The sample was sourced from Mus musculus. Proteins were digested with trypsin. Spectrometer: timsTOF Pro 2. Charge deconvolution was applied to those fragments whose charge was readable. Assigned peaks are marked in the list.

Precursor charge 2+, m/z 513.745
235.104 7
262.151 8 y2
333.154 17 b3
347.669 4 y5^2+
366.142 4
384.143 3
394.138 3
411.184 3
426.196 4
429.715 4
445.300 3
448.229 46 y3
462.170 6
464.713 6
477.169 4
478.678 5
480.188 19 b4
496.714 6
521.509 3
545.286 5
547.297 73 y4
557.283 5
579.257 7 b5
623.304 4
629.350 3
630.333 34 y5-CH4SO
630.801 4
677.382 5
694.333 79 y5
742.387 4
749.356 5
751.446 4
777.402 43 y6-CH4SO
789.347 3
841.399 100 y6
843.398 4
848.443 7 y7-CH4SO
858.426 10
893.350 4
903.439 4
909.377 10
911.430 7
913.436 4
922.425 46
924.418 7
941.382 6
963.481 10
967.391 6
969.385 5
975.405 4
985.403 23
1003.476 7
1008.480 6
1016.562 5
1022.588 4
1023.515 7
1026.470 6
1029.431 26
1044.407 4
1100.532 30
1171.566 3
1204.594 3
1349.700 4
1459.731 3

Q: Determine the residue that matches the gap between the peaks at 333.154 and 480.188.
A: Spacing 147.034 -> methionine (M) with oxidation, residue mass 147.035.

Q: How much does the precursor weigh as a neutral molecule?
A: M = (m/z − 1.00728) × 2 = 1025.475 Da.

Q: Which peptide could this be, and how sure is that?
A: NAFM[Oxidation]VWSR
Est. probability: 99%
Could also be: none close

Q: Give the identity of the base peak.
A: You are looking at y6 at m/z 841.399, which corresponds to the last 6 residues (FMVWSR), charge 1+.

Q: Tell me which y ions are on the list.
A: y2, y3, y4, y5 and y6.

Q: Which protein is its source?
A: Transcription factor SOX-14 (Sox14, Q04892), residues 13 to 20 (not unique: other genes encoding it, 5).